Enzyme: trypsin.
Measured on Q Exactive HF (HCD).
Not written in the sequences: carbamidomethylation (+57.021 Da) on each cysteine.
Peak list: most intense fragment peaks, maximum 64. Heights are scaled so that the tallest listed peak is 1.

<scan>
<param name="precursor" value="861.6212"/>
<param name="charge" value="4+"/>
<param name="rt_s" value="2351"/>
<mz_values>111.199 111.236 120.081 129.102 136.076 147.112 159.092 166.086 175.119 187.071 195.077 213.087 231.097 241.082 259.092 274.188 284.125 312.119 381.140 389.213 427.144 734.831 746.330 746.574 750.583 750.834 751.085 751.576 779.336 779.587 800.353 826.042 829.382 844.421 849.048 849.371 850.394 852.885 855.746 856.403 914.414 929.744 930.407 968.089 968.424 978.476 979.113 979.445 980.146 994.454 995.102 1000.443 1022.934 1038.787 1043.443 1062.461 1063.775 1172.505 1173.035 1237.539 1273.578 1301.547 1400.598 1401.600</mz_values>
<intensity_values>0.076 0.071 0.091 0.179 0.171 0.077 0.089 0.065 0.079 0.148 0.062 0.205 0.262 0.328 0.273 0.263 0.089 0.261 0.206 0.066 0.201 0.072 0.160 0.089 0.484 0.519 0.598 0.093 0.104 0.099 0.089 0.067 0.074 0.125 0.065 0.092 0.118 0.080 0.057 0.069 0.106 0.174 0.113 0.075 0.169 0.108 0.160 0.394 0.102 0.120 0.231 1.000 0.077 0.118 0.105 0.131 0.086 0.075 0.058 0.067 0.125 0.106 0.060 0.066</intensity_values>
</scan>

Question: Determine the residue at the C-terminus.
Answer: K, that is, lysine.

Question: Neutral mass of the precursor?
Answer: Evaluating 4 × (m/z − 1.00728) gives 3442.456 Da.

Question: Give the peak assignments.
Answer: 147.112 is y1 +K | 1043.443 is y8 | 1172.505 is y9 +E | 1301.547 is y10 +E | 1400.598 is y11 +V | 829.382 is y13^2+ +EK | 1022.934 is y16^2+ +EEE | 1173.035 is y19^2+ +TAK | 1237.539 is y20^2+ +E | 849.048 is y21^3+ +A | 929.744 is y23^3+ +NQ | 968.089 is y24^3+ +D | 1000.443 is y25^3+ +P | 1038.787 is y26^3+ +D | 779.336 is y26^4+ | 1062.461 is y27^3+ +A | 259.092 is b2 +EE | 129.102 is y1-H2O | 968.424 is y7-H2O | 979.445 is y8-CH4SO | 241.082 is b2-H2O | 312.119 is b3-H2O | 427.144 is b4-H2O | 231.097 is a2 | 284.125 is internal-ADP | 120.081 is immonium F | 159.092 is immonium W | 779.587 is y26^4+ isotope | 1401.600 is y11 isotope

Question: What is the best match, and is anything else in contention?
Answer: EEADPDNQAETAKEEEEKVEEGM(ox)WEETFK
Confidence in the match: 99%